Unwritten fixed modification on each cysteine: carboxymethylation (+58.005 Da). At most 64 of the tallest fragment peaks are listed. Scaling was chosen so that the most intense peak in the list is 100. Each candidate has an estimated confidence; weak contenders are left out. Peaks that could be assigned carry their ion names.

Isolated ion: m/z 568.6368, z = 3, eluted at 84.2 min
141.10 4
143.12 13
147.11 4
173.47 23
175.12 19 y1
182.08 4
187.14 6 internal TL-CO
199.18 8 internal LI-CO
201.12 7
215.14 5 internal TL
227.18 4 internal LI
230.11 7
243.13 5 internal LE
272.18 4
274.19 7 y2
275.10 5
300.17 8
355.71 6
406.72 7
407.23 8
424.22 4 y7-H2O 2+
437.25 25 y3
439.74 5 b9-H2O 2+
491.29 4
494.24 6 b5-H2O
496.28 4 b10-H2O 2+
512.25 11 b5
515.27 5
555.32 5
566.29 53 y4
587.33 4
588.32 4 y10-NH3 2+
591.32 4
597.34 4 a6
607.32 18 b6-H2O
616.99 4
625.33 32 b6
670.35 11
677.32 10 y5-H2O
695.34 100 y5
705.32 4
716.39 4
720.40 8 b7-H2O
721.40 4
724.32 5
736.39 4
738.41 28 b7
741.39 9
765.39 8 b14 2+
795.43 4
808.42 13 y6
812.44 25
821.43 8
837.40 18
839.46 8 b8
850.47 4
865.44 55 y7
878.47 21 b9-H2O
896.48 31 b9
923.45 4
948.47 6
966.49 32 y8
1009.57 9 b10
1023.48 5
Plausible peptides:
- TATHTLITGLEEYVR (0.99)
Molecular formula: C75H122N20O25 | Precursor mass error: -0.3 ppm | Cleavages seen: 10 of 14 | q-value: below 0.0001 | Residues the ladder does not order: T1-T5

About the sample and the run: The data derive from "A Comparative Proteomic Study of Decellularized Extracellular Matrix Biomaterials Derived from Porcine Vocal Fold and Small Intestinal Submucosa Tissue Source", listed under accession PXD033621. The sample was taken from Sus scrofa. Conditions of this sample: material: vocal fold; treatment: decellularized. Digest: trypsin. The instrument was Orbitrap Fusion.